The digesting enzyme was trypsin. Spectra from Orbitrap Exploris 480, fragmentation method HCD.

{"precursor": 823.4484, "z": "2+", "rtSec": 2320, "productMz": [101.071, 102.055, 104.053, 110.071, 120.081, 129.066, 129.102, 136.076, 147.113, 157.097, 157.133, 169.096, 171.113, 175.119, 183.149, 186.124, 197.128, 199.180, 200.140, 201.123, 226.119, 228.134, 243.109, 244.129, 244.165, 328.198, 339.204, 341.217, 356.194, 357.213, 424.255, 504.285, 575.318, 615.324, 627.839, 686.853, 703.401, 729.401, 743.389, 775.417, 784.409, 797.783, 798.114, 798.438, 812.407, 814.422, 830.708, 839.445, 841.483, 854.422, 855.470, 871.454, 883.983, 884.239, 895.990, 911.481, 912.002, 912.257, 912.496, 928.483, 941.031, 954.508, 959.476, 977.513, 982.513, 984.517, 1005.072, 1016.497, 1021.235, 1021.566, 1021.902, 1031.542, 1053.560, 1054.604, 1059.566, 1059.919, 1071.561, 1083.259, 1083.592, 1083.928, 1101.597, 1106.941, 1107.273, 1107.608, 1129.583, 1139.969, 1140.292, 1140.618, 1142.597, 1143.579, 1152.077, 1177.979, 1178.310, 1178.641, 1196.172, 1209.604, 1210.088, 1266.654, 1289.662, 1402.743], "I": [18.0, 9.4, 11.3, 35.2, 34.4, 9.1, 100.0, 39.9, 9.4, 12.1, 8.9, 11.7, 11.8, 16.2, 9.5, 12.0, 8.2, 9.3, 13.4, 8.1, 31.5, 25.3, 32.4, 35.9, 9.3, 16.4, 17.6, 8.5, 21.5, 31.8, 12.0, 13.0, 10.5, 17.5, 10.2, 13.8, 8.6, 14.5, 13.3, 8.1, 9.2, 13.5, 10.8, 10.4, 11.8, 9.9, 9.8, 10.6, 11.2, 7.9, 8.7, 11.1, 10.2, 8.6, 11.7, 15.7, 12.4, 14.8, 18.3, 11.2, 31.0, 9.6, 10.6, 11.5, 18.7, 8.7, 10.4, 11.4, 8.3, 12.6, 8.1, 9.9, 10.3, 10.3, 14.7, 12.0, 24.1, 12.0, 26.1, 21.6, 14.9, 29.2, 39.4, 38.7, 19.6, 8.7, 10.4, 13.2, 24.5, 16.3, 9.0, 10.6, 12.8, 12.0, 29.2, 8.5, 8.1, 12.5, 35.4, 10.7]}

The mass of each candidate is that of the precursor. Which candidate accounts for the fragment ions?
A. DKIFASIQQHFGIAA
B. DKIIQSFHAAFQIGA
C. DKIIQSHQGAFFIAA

Chosen: A (DKIFASIQQHFGIAA). Per candidate, the matched b and y ions number 14 for A, 5 for B and 6 for C.

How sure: 0.90
Fragment assignments:
- 101.071: Q immonium
- 110.071: H immonium
- 120.081: F immonium
- 226.119: b_2-H2O
- 244.129: b_2
- 339.204: b_3-H2O
- 357.213: b_3
- 504.285: b_4
- 575.318: b_5
- 615.324: y_6
- 686.853: b_12++
- 743.389: y_7
- 814.422: parent-H2O++
- 854.422: y_8-NH3
- 871.454: y_8
- 984.517: y_9
- 1031.542: b_9
- 1053.560: y_10-H2O
- 1071.561: y_10
- 1142.597: y_11
- 1289.662: y_12
- 1402.743: y_13